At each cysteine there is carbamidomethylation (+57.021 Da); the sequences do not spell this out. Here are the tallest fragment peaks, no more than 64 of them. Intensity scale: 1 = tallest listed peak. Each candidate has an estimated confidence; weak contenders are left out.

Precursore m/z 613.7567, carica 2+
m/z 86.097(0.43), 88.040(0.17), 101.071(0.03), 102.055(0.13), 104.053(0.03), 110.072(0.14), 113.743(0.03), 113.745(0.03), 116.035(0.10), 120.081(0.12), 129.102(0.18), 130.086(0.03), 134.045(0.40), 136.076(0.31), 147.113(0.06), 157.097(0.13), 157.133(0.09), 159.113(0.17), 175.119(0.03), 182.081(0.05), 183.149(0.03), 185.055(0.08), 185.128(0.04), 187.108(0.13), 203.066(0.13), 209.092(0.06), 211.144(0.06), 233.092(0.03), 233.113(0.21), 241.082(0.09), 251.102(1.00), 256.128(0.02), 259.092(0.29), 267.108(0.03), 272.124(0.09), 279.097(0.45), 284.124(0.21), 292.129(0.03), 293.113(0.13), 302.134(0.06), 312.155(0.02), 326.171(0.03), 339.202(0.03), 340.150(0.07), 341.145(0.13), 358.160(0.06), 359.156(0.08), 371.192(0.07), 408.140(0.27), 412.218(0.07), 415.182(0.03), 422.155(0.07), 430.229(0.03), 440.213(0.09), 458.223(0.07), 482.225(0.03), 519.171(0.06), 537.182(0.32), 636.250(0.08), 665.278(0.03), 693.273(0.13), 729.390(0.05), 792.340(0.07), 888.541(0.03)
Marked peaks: 88.040 (a1), 102.055 (immonium E), 116.035 (y1-18), 129.102 (VG-28 internal), 134.045 (y1), 136.076 (immonium Y), 157.097 (VG internal), 159.113 (SV-28 internal), 185.055 (DS-18 internal), 187.108 (SV internal), 203.066 (DS internal), 233.113 (y2), 241.082 (EE-18 internal), 251.102 (a2), 259.092 (EE internal), 272.124 (GVD internal), 279.097 (b2), 293.113 (YE internal), 302.134 (y3-18), 340.150 (EEV-18 internal), 358.160 (EEV internal), 359.156 (GVDS internal), 371.192 (VGVD internal), 408.140 (b3), 415.182 (EEVG internal), 422.155 (YEE internal), 519.171 (b4-18), 537.182 (b4), 636.250 (b5), 665.278 (a6), 693.273 (b6), 792.340 (b7)
Peptide call: DYEEVGVDSVD - 99%
Modifications: none | Explained intensity: 72% | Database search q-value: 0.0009 | Cleavage: one end was not made by the enzyme

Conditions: Protein digestion was performed with trypsin. MS used: Q Exactive.